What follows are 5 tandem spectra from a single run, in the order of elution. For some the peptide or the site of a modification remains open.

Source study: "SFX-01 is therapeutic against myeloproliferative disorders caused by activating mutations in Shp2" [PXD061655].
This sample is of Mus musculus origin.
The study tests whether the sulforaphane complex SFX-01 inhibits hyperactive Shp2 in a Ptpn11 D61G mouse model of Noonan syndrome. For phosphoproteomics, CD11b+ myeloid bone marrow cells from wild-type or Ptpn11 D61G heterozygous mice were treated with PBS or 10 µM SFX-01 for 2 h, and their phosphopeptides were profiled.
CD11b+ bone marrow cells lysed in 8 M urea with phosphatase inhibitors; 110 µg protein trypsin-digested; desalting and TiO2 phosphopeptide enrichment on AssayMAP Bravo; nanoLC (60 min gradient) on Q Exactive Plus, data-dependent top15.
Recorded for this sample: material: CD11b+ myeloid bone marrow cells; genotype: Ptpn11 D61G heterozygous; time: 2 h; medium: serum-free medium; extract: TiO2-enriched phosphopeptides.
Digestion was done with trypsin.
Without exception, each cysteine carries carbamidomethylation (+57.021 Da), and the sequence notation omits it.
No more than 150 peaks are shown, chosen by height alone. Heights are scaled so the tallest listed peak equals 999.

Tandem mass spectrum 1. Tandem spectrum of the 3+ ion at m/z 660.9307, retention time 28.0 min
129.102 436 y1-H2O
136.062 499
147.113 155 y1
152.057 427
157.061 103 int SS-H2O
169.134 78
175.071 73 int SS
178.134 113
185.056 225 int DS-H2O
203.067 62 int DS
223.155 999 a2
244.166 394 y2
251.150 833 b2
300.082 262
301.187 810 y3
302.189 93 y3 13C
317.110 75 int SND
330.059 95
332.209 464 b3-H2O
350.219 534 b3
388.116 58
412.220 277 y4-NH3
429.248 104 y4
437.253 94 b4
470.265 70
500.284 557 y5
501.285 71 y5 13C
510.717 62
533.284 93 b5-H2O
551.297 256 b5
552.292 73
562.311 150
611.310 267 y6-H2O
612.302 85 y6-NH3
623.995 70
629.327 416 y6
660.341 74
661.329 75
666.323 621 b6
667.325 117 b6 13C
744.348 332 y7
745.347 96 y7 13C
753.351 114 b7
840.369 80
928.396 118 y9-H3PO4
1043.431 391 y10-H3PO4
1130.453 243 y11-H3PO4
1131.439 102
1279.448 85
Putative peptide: HIVSNDSSDS[+79.9663]DDEAQGPK, probability 90% / HIVSNDSS[+79.9663]DSDDEAQGPK, probability 10%
Modifications: phosphorylation on S10 | Error: -2.2 ppm | Cleavages seen: 13 of 17

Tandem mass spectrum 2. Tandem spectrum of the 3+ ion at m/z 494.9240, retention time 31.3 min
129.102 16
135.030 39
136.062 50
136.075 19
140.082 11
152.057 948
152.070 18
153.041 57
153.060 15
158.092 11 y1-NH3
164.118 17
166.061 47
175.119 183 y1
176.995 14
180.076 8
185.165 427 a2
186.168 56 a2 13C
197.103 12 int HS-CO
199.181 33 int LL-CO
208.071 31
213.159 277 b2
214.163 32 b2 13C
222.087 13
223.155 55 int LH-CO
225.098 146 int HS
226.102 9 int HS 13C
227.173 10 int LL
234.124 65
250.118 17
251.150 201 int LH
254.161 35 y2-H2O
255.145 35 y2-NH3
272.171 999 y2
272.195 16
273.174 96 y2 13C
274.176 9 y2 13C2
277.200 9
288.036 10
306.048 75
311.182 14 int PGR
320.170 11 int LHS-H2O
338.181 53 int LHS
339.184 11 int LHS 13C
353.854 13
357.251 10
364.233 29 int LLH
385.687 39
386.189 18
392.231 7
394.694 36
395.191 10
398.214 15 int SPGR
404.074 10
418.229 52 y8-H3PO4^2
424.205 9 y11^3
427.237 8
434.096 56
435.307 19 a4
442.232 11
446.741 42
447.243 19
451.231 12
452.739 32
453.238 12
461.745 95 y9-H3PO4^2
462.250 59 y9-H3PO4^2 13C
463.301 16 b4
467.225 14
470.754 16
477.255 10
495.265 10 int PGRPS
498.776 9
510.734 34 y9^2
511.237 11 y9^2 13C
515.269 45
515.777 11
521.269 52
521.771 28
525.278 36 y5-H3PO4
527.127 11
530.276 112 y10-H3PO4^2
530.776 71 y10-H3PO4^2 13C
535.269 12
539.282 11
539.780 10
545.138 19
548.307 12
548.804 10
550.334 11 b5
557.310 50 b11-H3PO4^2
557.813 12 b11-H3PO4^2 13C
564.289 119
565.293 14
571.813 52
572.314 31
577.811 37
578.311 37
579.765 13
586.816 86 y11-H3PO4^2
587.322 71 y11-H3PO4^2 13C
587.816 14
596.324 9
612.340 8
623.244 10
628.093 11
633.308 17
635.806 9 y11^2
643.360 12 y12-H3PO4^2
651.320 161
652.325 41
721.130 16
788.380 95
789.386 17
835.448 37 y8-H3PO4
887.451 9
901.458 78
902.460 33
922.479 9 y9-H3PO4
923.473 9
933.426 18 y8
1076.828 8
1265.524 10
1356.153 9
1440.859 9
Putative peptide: VLLHSPGRPSS[+79.9663]PR, probability 95%
Modifications: phosphorylation on S11 | Error: -0.2 ppm | Cleavages seen: 5 of 12

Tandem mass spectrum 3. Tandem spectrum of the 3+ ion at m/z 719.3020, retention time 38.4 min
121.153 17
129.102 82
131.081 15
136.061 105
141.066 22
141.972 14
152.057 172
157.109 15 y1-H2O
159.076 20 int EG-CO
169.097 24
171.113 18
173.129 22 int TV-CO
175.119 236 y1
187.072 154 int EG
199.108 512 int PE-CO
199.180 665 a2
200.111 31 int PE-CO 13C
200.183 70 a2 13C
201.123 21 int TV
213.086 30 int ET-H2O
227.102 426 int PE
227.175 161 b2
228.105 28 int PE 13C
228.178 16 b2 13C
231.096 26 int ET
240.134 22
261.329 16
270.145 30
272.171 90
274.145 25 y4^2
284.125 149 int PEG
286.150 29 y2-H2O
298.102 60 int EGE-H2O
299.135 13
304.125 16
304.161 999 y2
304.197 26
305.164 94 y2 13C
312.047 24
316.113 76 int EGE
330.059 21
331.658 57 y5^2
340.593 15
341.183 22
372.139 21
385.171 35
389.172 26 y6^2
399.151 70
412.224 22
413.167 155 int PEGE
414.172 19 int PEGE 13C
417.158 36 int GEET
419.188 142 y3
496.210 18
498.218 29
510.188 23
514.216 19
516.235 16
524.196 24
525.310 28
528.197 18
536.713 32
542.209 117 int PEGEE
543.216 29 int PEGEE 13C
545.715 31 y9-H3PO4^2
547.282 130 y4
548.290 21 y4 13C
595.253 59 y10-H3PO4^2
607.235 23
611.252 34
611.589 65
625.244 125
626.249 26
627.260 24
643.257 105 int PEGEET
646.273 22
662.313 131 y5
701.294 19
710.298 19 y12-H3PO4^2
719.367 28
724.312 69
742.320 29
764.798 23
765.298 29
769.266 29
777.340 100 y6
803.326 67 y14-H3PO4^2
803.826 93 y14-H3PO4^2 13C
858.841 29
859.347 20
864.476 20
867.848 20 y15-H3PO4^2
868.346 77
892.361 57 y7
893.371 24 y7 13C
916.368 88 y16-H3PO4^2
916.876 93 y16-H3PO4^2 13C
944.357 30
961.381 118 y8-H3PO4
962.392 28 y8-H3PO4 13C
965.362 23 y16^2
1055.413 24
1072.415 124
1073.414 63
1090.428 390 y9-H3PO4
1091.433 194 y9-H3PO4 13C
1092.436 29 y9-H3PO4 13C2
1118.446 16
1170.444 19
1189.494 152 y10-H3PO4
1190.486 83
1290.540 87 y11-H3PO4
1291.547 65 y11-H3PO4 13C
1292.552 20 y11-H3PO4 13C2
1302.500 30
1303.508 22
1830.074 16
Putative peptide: LLPEGEETVES[+79.9663]DDDKDER, probability 99%
Modifications: phosphorylation on S11 | Error: -0.0 ppm | Cleavages seen: 8 of 17

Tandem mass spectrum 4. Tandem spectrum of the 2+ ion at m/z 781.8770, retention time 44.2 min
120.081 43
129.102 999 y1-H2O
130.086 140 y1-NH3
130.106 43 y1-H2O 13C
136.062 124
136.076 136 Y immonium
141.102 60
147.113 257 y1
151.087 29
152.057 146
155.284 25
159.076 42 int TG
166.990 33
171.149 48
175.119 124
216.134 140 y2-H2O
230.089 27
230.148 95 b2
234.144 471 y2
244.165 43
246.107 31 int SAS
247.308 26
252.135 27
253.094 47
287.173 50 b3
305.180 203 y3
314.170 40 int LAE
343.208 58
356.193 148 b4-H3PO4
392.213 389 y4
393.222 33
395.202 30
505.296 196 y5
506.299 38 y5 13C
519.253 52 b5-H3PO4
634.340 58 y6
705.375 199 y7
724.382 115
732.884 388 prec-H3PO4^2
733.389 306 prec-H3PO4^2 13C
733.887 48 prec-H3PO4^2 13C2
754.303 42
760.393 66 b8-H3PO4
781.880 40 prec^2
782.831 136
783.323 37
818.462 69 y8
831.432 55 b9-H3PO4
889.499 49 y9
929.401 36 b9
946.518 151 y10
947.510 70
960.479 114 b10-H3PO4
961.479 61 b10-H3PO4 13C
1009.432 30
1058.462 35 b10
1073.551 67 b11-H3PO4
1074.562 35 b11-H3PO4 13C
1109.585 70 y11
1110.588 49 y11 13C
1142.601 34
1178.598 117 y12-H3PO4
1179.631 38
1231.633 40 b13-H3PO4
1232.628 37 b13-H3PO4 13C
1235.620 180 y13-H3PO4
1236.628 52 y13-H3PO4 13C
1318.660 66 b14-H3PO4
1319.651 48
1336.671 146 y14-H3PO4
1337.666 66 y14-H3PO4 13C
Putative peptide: KTGS[+79.9663]YGALAEISASK, probability 99%
Modifications: phosphorylation on S4 | Error: +0.3 ppm | Cleavages seen: 13 of 14

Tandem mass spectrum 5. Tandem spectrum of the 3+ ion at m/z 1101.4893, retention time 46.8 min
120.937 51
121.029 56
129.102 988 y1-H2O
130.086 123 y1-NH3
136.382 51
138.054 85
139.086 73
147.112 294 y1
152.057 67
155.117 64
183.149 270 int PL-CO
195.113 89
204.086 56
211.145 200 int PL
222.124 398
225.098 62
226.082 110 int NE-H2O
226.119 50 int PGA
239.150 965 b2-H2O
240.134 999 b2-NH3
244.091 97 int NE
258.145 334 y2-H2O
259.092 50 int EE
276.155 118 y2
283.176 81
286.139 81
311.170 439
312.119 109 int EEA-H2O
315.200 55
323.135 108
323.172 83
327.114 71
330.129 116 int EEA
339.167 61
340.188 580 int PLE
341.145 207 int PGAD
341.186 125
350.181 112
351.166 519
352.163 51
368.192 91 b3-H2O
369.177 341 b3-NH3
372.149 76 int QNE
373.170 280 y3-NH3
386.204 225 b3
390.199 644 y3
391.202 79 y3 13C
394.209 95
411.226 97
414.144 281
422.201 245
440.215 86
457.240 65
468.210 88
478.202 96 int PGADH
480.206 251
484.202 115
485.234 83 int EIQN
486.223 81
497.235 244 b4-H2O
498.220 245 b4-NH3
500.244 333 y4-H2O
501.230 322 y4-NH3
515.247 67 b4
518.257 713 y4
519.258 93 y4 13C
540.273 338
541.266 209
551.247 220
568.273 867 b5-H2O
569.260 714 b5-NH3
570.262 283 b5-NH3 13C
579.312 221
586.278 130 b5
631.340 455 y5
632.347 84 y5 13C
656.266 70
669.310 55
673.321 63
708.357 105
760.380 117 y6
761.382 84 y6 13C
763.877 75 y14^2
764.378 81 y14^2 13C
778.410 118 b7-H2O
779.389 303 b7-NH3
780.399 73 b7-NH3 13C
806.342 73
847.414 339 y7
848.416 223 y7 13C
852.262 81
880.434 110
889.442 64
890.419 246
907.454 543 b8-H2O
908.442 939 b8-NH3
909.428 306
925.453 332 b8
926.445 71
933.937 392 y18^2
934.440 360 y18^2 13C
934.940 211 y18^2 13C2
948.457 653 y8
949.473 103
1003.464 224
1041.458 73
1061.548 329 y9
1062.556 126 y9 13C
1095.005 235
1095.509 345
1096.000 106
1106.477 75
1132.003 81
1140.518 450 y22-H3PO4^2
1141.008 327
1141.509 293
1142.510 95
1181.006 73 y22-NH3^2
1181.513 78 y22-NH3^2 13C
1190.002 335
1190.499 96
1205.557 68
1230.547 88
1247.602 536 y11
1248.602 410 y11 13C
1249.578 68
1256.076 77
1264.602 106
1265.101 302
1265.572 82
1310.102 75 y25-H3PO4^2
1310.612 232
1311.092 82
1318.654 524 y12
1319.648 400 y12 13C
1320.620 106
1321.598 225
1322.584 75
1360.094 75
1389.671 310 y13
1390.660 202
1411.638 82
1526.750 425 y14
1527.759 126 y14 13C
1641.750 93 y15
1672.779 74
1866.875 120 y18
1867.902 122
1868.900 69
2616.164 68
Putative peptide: QKEEAPLEPSCS[+79.9663]PGADHAAGEITSEIQNEK, probability 75% / QKEEAPLEPS[+79.9663]CSPGADHAAGEITSEIQNEK, probability 20%